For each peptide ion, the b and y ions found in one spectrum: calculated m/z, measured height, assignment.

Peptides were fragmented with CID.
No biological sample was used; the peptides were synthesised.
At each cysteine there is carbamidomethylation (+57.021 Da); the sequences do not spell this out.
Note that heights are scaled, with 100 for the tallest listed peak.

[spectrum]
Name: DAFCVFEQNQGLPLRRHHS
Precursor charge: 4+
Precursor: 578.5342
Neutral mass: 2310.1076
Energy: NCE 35
mz | Height | annotation
---: | ---: | ---:
187.071 | 4 | b2
231.461 | 1 | y5+++
243.109 | 2 | y2
269.156 | 1 | y6+++
334.140 | 5 | b3
339.202 | 1 | y8+++
358.209 | 1 | y9+++
380.168 | 1 | y3
400.895 | 1 | y10+++
403.231 | 1 | y6++
438.909 | 5 | y11+++
451.757 | 7 | y7++
481.596 | 1 | y12+++
494.170 | 6 | b4
508.299 | 3 | y8++
536.269 | 4 | y4
536.810 | 36 | y9++
573.633 | 1 | y14+++
593.239 | 7 | b5
600.839 | 16 | y10++
606.655 | 27 | y15+++
644.656 | 1 | b16+++
657.861 | 10 | y11++
690.343 | 3 | b17+++
692.370 | 2 | y5
709.022 | 100 | y17+++
721.890 | 20 | y12++
736.029 | 10 | b18+++
740.307 | 4 | b6
786.411 | 9 | y13++
805.454 | 1 | y6
859.945 | 6 | y14++
869.350 | 2 | b7
888.430 | 1 | b15++
902.507 | 1 | y7
909.480 | 3 | y15++
966.481 | 1 | b16++
989.495 | 1 | y16++
997.408 | 1 | b8
1015.591 | 1 | y8
1072.612 | 1 | y9
1098.548 | 1 | y18++
1111.451 | 1 | b9
1200.671 | 1 | y10
1296.531 | 1 | b11
1409.615 | 1 | b12

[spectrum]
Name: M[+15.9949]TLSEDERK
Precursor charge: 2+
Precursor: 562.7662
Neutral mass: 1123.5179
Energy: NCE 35
mz | Height | annotation
---: | ---: | ---:
249.090 | 41 | b2
274.145 | 2 | y4++
303.214 | 24 | y2
362.174 | 23 | b3
432.257 | 54 | y3
438.725 | 15 | y7++
449.206 | 13 | b4
489.249 | 17 | y8++
547.283 | 89 | y4
578.249 | 9 | b5
676.326 | 24 | y5
693.276 | 26 | b6
763.358 | 100 | y6
822.319 | 12 | b7
876.442 | 52 | y7
977.490 | 16 | y8
978.420 | 24 | b8

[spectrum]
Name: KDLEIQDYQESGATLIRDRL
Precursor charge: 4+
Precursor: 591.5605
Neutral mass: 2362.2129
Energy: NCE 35
mz | Height | annotation
---: | ---: | ---:
179.110 | 1 | b3++
187.115 | 1 | y4+++
202.119 | 1 | y3++
244.129 | 3 | b2
280.169 | 1 | y4++
288.203 | 1 | y2
296.187 | 1 | y7+++
300.174 | 1 | b5++
336.711 | 1 | y5++
357.213 | 5 | b3
364.203 | 5 | b6++
367.884 | 1 | y10+++
393.253 | 2 | y6++
403.230 | 1 | y3
410.898 | 1 | y11+++
421.716 | 4 | b7++
443.777 | 3 | y7++
453.584 | 6 | y12+++
479.296 | 7 | y8++
486.256 | 14 | b4
503.248 | 14 | b8++
507.806 | 29 | y9++
507.939 | 29 | y13+++
546.281 | 6 | y14+++
559.331 | 6 | y4
567.277 | 17 | b9++
599.340 | 20 | b5
615.844 | 71 | y11++
626.662 | 8 | y16+++
631.799 | 14 | b10++
654.337 | 2 | b17+++
669.676 | 2 | y17+++
675.315 | 13 | b11++
679.873 | 100 | y12++
703.825 | 7 | b12++
707.371 | 9 | y18+++
727.398 | 10 | b6
739.344 | 4 | b13++
744.713 | 13 | b19+++
745.713 | 30 | y19+++
761.405 | 15 | y13++
785.499 | 1 | y6
818.918 | 36 | y14++
842.425 | 21 | b7
846.410 | 1 | b15++
882.947 | 3 | y15++
886.547 | 1 | y7
939.489 | 1 | y16++
957.584 | 1 | y8
1005.489 | 10 | b8
1014.605 | 1 | y9
1038.516 | 1 | b18++
1060.553 | 1 | y18++
1101.637 | 1 | y10
1116.566 | 1 | b19++
1133.547 | 2 | b9
1262.590 | 1 | b10

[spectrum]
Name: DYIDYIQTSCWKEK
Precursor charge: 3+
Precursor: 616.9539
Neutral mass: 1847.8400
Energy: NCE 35
mz | Height | annotation
---: | ---: | ---:
276.155 | 1 | y2
279.098 | 13 | b2
392.182 | 3 | b3
404.250 | 1 | y3
419.200 | 1 | y6++
469.724 | 1 | y7++
507.209 | 1 | b4
533.753 | 2 | y8++
590.295 | 3 | y9++
590.330 | 3 | y4
670.272 | 1 | b5
671.827 | 5 | y10++
729.340 | 47 | y11++
750.360 | 1 | y5
783.356 | 1 | b6
785.882 | 100 | y12++
787.353 | 35 | b12++
837.392 | 1 | y6
851.875 | 1 | b13++
867.414 | 1 | y13++
911.415 | 1 | b7
1012.462 | 1 | b8
1066.499 | 1 | y8
1099.494 | 1 | b9
1179.583 | 1 | y9

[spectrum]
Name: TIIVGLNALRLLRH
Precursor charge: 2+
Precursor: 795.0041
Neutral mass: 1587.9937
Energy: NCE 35
mz | Height | annotation
---: | ---: | ---:
312.178 | 3 | y2
328.223 | 12 | b3
425.262 | 3 | y3
427.292 | 3 | b4
439.788 | 3 | y7++
484.313 | 4 | b5
526.335 | 8 | b10++
538.346 | 8 | y4
553.351 | 4 | y9++
581.862 | 3 | y10++
582.877 | 5 | b11++
597.397 | 3 | b6
631.396 | 7 | y11++
639.419 | 4 | b12++
687.938 | 7 | y12++
694.447 | 4 | y5
711.440 | 3 | b7
717.469 | 100 | b13++
744.480 | 5 | y13++
782.477 | 6 | b8
807.531 | 2 | y6
878.568 | 3 | y7
895.561 | 2 | b9
992.611 | 4 | y8
1051.662 | 14 | b10
1105.695 | 1 | y9
1162.717 | 3 | y10
1164.746 | 8 | b11
1261.785 | 2 | y11
1277.830 | 28 | b12
1374.869 | 1 | y12
1433.932 | 9 | b13

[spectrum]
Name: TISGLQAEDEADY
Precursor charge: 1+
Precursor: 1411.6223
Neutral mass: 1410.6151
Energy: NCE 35
mz | Height | annotation
---: | ---: | ---:
472.277 | 1 | b5
497.188 | 1 | y4
600.335 | 5 | b6
612.215 | 1 | y5
671.372 | 7 | b7
741.257 | 5 | y6
800.415 | 13 | b8
812.294 | 17 | y7
915.442 | 22 | b9
940.353 | 15 | y8
1044.484 | 30 | b10
1053.437 | 4 | y9
1110.459 | 9 | y10
1115.521 | 35 | b11
1197.491 | 44 | y11
1230.548 | 100 | b12
1310.575 | 1 | y12

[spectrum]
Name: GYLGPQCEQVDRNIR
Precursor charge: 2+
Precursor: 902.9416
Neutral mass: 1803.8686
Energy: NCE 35
mz | Height | annotation
---: | ---: | ---:
288.203 | 5 | y2
334.176 | 1 | b3
391.198 | 3 | b4
402.246 | 36 | y3
450.754 | 1 | y7++
488.250 | 2 | b5
515.275 | 2 | y8++
558.347 | 100 | y4
595.291 | 4 | y9++
616.309 | 2 | b6
673.374 | 1 | y5
702.322 | 3 | b12++
707.846 | 6 | y11++
736.357 | 13 | y12++
759.344 | 3 | b13++
772.442 | 1 | y6
776.340 | 2 | b7
792.899 | 10 | y13++
874.431 | 6 | y14++
905.382 | 2 | b8
1029.544 | 3 | y8
1033.441 | 4 | b9
1132.509 | 5 | b10
1189.574 | 1 | y9
1247.536 | 32 | b11
1403.637 | 4 | b12
1414.686 | 1 | y11
1471.707 | 1 | y12
1517.680 | 6 | b13
1584.791 | 1 | y13
1630.764 | 15 | b14

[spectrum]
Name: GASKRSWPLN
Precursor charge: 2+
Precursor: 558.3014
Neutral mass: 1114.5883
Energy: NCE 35
mz | Height | annotation
---: | ---: | ---:
216.098 | 2 | b3
246.145 | 3 | y2
250.651 | 1 | b5++
343.198 | 34 | y3
344.193 | 6 | b4
387.206 | 4 | b7++
435.733 | 13 | b8++
450.756 | 5 | y7++
492.275 | 100 | b9++
494.272 | 20 | y8++
500.294 | 10 | b5
529.277 | 8 | y4
587.326 | 5 | b6
616.309 | 1 | y5
772.410 | 9 | y6
773.405 | 71 | b7
870.458 | 4 | b8
900.505 | 1 | y7
983.542 | 6 | b9
987.537 | 2 | y8

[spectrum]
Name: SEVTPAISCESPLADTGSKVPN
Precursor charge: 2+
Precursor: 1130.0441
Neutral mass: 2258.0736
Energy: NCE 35
mz | Height | annotation
---: | ---: | ---:
316.150 | 1 | b3
329.182 | 2 | y3
417.198 | 8 | b4
457.277 | 4 | y4
514.251 | 2 | b5
544.309 | 3 | y5
585.288 | 8 | b6
601.330 | 9 | y6
698.372 | 28 | b7
702.378 | 12 | y7
737.846 | 2 | y14++
781.362 | 2 | y15++
785.404 | 8 | b8
817.405 | 16 | y8
837.904 | 3 | y16++
873.422 | 1 | y17++
888.442 | 14 | y9
921.949 | 100 | y18++
945.435 | 11 | b9
965.957 | 7 | b19++
972.473 | 38 | y19++
1001.526 | 22 | y10
1022.007 | 2 | y20++
1064.017 | 7 | b21++
1074.477 | 21 | b10
1086.528 | 5 | y21++
1098.579 | 46 | y11
1161.509 | 18 | b11
1185.611 | 25 | y12
1258.562 | 1 | b12
1314.654 | 11 | y13
1371.646 | 13 | b13
1442.683 | 17 | b14
1474.684 | 17 | y14
1557.710 | 20 | b15
1561.716 | 60 | y15
1658.758 | 15 | b16
1674.800 | 7 | y16
1715.779 | 6 | b17
1745.837 | 1 | y17
1802.811 | 6 | b18
1842.890 | 20 | y18
1930.906 | 7 | b19
1943.938 | 1 | y19

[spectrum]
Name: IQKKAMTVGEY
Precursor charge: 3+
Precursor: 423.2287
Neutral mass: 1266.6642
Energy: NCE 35
mz | Height | annotation
---: | ---: | ---:
182.081 | 12 | y1
242.150 | 2 | b2
249.674 | 1 | b4++
285.192 | 1 | b5++
311.124 | 1 | y2
368.145 | 1 | y3
370.245 | 1 | b3
401.236 | 1 | b7++
450.770 | 4 | b8++
467.214 | 1 | y4
479.281 | 4 | b9++
498.340 | 1 | b4
513.768 | 1 | y9++
543.802 | 100 | b10++
568.261 | 1 | y5
569.377 | 1 | b5
577.797 | 1 | y10++
699.302 | 1 | y6
700.417 | 1 | b6
770.339 | 1 | y7
801.465 | 1 | b7
900.534 | 1 | b8
957.555 | 1 | b9

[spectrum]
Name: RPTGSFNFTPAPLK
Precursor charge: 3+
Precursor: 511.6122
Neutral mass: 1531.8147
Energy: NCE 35
mz | Height | annotation
---: | ---: | ---:
147.113 | 1 | y1
178.108 | 1 | b3++
179.128 | 1 | y3++
250.135 | 1 | b5++
254.161 | 2 | b2
260.197 | 1 | y2
263.173 | 13 | y5++
313.697 | 10 | y6++
323.669 | 2 | b6++
355.209 | 1 | b3
357.250 | 6 | y3
380.690 | 16 | b7++
387.231 | 5 | y7++
412.230 | 1 | b4
428.287 | 2 | y4
444.253 | 7 | y8++
454.225 | 60 | b8++
504.749 | 51 | b9++
517.787 | 1 | y9++
525.340 | 100 | y5
553.275 | 1 | b10++
561.303 | 1 | y10++
588.793 | 6 | b11++
589.814 | 1 | y11++
626.387 | 32 | y6
637.320 | 1 | b12++
640.338 | 1 | y12++
646.331 | 9 | b6
693.862 | 8 | b13++
760.374 | 11 | b7
773.456 | 11 | y7
887.499 | 2 | y8
907.442 | 7 | b8
1008.490 | 4 | b9
1034.567 | 1 | y9
1176.580 | 1 | b11

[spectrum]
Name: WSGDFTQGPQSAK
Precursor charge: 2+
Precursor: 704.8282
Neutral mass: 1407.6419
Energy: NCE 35
mz | Height | annotation
---: | ---: | ---:
218.150 | 3 | y2
274.119 | 9 | b2
294.161 | 3 | y6++
305.182 | 15 | y3
331.140 | 2 | b3
358.190 | 1 | y7++
433.241 | 2 | y4
446.167 | 13 | b4
482.248 | 3 | y9++
530.293 | 21 | y5
539.762 | 2 | y10++
568.273 | 5 | y11++
587.315 | 100 | y6
593.235 | 14 | b5
694.283 | 8 | b6
715.373 | 18 | y7
816.421 | 57 | y8
822.342 | 23 | b7
879.363 | 5 | b8
963.489 | 38 | y9
976.416 | 1 | b9
1078.516 | 11 | y10
1104.474 | 9 | b10
1135.538 | 52 | y11
1191.506 | 5 | b11
1222.570 | 15 | y12
1262.544 | 7 | b12